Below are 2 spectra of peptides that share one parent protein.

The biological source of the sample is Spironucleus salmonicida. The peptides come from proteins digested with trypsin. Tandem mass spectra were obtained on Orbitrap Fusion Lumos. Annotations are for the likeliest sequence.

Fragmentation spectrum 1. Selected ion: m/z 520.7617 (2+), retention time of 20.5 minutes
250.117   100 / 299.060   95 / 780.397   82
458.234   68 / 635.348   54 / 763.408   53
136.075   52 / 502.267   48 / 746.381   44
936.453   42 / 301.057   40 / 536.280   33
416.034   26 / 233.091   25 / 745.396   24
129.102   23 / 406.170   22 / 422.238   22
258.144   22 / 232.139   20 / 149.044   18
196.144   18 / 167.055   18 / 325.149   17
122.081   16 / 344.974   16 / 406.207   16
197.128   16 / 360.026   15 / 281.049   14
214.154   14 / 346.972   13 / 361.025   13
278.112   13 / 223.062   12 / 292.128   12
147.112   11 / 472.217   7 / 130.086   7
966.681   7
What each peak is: 129.102 y1-18, 130.086 y1-17, 136.075 immonium Y, 147.112 y1, 250.117 a2, 258.144 y2-17, 278.112 b2, 406.170 b3, 422.238 y3, 536.280 y4, 635.348 y5, 746.381 y6-17, 763.408 y6
Match: NYQVNFQK [confident, 99%]

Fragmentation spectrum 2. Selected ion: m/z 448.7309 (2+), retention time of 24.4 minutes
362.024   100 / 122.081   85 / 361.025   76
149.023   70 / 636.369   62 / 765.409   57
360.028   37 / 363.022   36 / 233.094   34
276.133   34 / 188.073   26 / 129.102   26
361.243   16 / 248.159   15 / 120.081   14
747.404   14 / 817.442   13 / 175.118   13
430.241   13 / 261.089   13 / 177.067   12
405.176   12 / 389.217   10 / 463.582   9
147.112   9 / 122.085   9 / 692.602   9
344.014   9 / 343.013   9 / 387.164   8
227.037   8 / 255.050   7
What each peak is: 120.081 immonium F, 129.102 y1-18, 147.112 y1, 233.094 a2, 248.159 y2, 261.089 b2, 361.243 y3, 387.164 EFQ-18 internal, 389.217 FQI internal, 405.176 EFQ internal, 636.369 y5, 747.404 y6-18, 765.409 y6
Match: MEFQITK [confident, 98%]

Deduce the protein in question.
Uncharacterized protein (SS50377_18498, V6LN98).

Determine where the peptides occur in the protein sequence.
MEFQITK (344-350), NYQVNFQK (382-389).

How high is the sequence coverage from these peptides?
Residue count: 15 covered of 434 total (3%).